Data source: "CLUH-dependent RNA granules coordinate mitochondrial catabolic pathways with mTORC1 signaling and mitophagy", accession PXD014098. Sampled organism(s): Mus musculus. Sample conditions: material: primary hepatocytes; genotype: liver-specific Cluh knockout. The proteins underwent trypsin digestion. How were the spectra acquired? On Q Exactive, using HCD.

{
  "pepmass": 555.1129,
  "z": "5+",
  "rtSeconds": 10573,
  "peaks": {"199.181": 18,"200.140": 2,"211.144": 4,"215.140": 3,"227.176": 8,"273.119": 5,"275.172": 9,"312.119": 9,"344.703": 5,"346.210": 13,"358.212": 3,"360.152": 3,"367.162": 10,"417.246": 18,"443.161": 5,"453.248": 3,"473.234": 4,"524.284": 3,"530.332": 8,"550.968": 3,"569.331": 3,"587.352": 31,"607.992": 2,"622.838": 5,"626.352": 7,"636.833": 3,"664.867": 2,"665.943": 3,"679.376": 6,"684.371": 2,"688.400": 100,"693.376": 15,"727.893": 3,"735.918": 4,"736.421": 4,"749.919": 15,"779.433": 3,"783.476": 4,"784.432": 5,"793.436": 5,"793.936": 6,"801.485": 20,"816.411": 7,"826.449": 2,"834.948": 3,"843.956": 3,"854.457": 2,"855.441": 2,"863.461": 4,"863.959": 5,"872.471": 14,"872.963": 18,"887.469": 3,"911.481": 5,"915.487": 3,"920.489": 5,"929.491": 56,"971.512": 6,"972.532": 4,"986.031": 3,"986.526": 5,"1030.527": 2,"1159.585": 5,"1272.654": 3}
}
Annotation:
* 688.40 = y8+
* 929.49 = b17++
* 587.35 = y7+
* 801.49 = y9+
* 417.25 = y5+
* 199.18 = a2+
* 749.92 = b13++
* 693.38 = b12++
* 872.47 = b16++
* 346.21 = y4+
* 275.17 = y3+
* 530.33 = y6+
* 227.18 = b2+
* 793.94 = b14++ isotope
* 971.51 = b8+
* 920.49 = b17-H2O++
* 986.53 = b18++ isotope
* 793.44 = b14++
* 273.12 = int(TGN)
* 344.70 = y8++
* 784.43 = b14-H2O++
* 863.96 = b16-NH3++
* 211.14 = int(PL)
* 783.48 = y9-H2O+
* 863.46 = b16-H2O++
* 834.95 = b15-H2O++
* 843.96 = b15++
* 360.15 = int(STGN)
* 358.21 = int(PLF)
* 215.14 = int(IT)
* 986.03 = b18++
* 684.37 = b12-H2O++
* 200.14 = y2-H2O+
* 664.87 = b11++
Assignment: ILESDRKEPLFGISTGNIITGLAAGAK
Estimated confidence: 0.99
PTMs: none
Elemental formula: C123H207N33O39
Calculated mass: 2770.5229 Da
Matched intensity: 75%
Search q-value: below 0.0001
From protein: Carbamoyl-phosphate synthase [ammonia], mitochondrial (Cps1, Q8C196)
Protein positions: 281-307
Order not shown by the fragments: E3-E8, P9-F11, G25-K27